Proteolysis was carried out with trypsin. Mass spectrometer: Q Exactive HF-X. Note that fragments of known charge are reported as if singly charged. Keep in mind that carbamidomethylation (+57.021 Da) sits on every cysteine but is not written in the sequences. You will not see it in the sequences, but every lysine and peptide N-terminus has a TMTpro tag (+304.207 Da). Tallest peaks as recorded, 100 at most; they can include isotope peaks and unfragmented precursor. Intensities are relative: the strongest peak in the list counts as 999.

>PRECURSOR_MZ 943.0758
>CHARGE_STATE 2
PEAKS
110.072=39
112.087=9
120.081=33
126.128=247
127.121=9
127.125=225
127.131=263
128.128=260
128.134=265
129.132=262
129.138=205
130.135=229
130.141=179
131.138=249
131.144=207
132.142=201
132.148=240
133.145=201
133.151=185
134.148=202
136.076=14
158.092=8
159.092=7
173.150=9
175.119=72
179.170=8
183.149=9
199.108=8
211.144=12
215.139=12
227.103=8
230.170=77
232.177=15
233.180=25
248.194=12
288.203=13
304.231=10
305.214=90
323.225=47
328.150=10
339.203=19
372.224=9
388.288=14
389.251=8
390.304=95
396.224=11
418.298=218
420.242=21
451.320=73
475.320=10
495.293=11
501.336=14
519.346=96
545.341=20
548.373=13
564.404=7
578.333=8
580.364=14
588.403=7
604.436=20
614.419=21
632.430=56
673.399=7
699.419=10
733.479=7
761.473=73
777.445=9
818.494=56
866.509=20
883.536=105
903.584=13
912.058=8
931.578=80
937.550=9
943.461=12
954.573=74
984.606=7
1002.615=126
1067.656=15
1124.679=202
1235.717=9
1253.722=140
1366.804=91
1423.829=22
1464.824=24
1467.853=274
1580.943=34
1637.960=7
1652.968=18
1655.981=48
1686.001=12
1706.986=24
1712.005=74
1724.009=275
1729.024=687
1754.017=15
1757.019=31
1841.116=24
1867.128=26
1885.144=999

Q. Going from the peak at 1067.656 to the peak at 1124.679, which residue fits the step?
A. The difference is 57.023, which corresponds to glycine (G), residue mass 57.021.

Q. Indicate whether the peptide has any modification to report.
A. None to report.

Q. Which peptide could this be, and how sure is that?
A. ITIEGLAPLQGVTLR (confident, 99%)

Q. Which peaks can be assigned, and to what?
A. y1 (175.12), y2 (288.20), y3 (389.25), y5 (545.34), y6 (673.40), y8 (883.54), y9 (954.57), y10 (1067.66), y11 (1124.68), y12 (1253.72), y13 (1366.80), y14 (1467.85), b1 (418.30), b2 (519.35), b3 (632.43), b4 (761.47), b5 (818.49), b6 (931.58), b7 (1002.62), y1-17 (158.09), y3-17 (372.22), y8-17 (866.51), y9-17 (937.55), y12-18 (1235.72), b2-18 (501.34), b3-18 (614.42), b7-18 (984.61), a1 (390.30), a3 (604.44), a4 (733.48), a6 (903.58), precursor (1885.14), int. PLQ (339.20), int. PLQG (396.22), int. PLQGV (495.29), imm(R-17) (112.09), whole tag (305.21), tag reporter (126.13), tag reporter (127.12), tag reporter (127.13), tag reporter (127.13), tag reporter (128.13), tag reporter (128.13), tag reporter (129.13), tag reporter (129.14), tag reporter (130.14), tag reporter (130.14), tag reporter (131.14), tag reporter (131.14), tag reporter (132.14), tag reporter (132.15), tag reporter (133.15), tag reporter (133.15), tag reporter (134.15)

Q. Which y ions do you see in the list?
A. y1, y2, y3, y5, y6, y8, y9, y10, y11, y12, y13 and y14.